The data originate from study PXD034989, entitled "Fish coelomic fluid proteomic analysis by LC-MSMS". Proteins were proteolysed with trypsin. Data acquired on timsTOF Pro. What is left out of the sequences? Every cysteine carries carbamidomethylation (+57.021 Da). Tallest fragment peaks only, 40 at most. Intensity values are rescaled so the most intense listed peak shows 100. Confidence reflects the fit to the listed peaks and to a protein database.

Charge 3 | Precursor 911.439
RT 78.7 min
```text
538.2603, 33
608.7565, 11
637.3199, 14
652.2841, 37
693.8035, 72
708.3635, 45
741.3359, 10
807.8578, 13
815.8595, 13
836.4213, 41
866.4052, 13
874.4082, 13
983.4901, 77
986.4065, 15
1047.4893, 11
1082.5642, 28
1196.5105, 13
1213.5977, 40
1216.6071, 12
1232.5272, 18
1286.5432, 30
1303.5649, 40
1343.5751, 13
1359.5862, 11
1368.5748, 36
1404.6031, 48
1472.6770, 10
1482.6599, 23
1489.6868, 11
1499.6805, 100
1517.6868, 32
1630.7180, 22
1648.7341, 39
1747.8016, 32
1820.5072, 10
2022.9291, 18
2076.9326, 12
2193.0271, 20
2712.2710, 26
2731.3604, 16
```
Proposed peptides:
- QQSHYGGSGTTQATVM[Oxidation]VFQAVAEYR | 90%
PTMs: oxidation on M16
Bonds covered: 9 of 24
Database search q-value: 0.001
Observed mass: 2731.295 Da
Annotation: 538.2603 [y4], 637.3199 [y5], 708.3635 [y6], 836.4213 [y7], 983.4901 [y8], 1082.5642 [y9], 1232.5272 [b12], 1303.5649 [b13], 652.2841 [b13²⁺], 1404.6031 [b14], 1286.5432 [b13-NH3], 693.8035 [b14-H2O²⁺]